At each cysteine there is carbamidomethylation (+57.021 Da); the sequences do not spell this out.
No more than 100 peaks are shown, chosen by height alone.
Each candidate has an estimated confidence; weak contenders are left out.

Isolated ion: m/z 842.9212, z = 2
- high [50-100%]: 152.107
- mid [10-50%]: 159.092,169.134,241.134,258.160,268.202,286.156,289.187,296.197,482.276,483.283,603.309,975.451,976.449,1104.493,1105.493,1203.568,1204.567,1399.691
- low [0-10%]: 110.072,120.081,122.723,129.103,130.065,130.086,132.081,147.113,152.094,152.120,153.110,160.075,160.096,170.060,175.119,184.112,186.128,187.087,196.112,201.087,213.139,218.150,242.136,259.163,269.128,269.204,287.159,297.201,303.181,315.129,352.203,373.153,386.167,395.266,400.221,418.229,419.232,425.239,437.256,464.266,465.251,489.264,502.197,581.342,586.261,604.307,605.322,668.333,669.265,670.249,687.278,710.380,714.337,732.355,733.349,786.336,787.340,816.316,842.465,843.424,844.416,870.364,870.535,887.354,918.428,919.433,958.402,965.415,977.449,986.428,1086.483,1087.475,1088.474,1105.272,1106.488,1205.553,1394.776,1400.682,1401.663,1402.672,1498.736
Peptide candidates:
* WVK(cr)VEGWENAEAAK (0.99)
PTMs: crotonylation on K3 | Organism: Escherichia coli | Residues the ladder does not order: none
Peak assignments:
mz,ion
147.11,y1
218.15,y2
289.19,y3
418.23,y4
489.26,y5
603.31,y6
732.36,y7
918.43,y8
975.45,y9
1104.49,y10
1203.57,y11
1399.69,y12
1498.74,y13
286.16,b2
482.28,b3
581.34,b4
710.38,b5
129.10,y1-H2O
130.09,y1-NH3
400.22,y4-H2O
714.34,y7-H2O
1086.48,y10-H2O
464.27,b3-H2O
465.25,b3-NH3
258.16,a2
201.09,internal-AE
268.20,internal-VK(cr)-CO
296.20,internal-VK(cr)
315.13,internal-ENA
373.15,internal-EGW
386.17,internal-NAEA
395.27,internal-VK(cr)V
425.24,internal-K(cr)VE
159.09,immonium W
160.10,immonium W+i
259.16,a2+i
269.20,internal-VK(cr)-CO+i
287.16,b2+i
297.20,internal-VK(cr)+i
419.23,y4+i
483.28,b3+i
604.31,y6+i
919.43,y8+i
976.45,y9+i
977.45,y9+2i
1105.49,y10+i
1106.49,y10+2i
1204.57,y11+i
1400.68,y12+i

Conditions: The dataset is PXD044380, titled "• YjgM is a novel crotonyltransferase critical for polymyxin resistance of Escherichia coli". The specimen is from Escherichia coli. The study asks whether lysine crotonylation occurs in Escherichia coli and how the crotonyltransferase YjgM affects polymyxin resistance through crotonylation of PmrA. Crotonylated peptides were enriched from whole-cell protein digests and analysed by LC-MS/MS. Only one wild-type run is deposited here. Recorded for this sample: material: whole-cell protein; genotype: wild type; extract: crotonyl-lysine peptide enrichment. Proteolysis was carried out with trypsin. Fragmentation was carried out by HCD, with Q Exactive as the instrument.